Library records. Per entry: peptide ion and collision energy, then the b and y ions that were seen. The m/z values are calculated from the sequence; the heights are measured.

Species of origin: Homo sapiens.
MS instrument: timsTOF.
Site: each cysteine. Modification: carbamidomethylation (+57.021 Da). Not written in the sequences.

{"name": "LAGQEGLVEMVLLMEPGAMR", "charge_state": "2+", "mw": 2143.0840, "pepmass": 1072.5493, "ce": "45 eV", "peak_mz": [531.271, 660.313, 768.425, 791.354, 904.438, 1017.522, 1240.661, 1613.828], "height": [100, 53, 57, 59, 34, 83, 48, 67], "annotation": ["y5", "y6", "b8", "y7", "y8", "y9", "b12", "b15"]}

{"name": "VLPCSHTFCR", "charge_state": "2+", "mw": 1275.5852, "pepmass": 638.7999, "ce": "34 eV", "peak_mz": [335.150, 482.218, 583.266, 720.325, 807.357, 967.387, 1064.440], "height": [73, 100, 85, 58, 78, 67, 41], "annotation": ["y2", "y3", "y4", "y5", "y6", "y7", "y8"]}

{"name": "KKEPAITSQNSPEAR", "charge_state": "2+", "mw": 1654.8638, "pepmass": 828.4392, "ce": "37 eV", "peak_mz": [246.156, 386.240, 801.385, 855.493, 888.417, 989.465, 1097.595, 1270.639, 1410.722], "height": [100, 71, 32, 56, 40, 55, 64, 53, 31], "annotation": ["y2", "b3", "y7", "b8", "y8", "y9", "b10", "y12", "b13"]}

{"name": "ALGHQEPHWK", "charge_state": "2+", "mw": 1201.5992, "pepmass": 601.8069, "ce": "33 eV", "peak_mz": [333.192, 379.209, 470.251, 567.304, 636.310, 696.346, 733.363, 824.405, 870.422, 961.464, 1018.485], "height": [64, 100, 26, 26, 50, 60, 97, 73, 58, 66, 39], "annotation": ["y2", "b4", "y3", "y4", "b6", "y5", "b7", "y6", "b8", "y7", "y8"]}

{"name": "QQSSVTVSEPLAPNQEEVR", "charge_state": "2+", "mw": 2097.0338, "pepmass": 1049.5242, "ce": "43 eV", "peak_mz": [344.156, 403.230, 530.257, 532.273, 631.305, 730.373, 774.374, 817.405, 871.427, 942.464, 946.448, 1152.601, 1156.584, 1227.622, 1281.643, 1368.675, 1568.792], "height": [100, 42, 62, 28, 43, 33, 46, 30, 43, 33, 67, 34, 27, 38, 24, 40, 32], "annotation": ["b3", "y3", "b5", "y4", "b6", "b7", "y6", "b8", "y7", "y8", "b9", "y10", "b11", "b12", "y11", "y12", "y14"]}

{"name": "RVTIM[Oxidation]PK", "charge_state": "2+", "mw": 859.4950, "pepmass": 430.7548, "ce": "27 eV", "peak_mz": [244.166, 256.177, 357.224, 391.201, 470.309, 504.285, 605.333, 617.344, 704.401, 714.397], "height": [19, 8, 22, 8, 100, 5, 6, 83, 10, 4], "annotation": ["y2", "b2", "b3", "y3", "b4", "y4", "y5", "b5", "y6", "b6"]}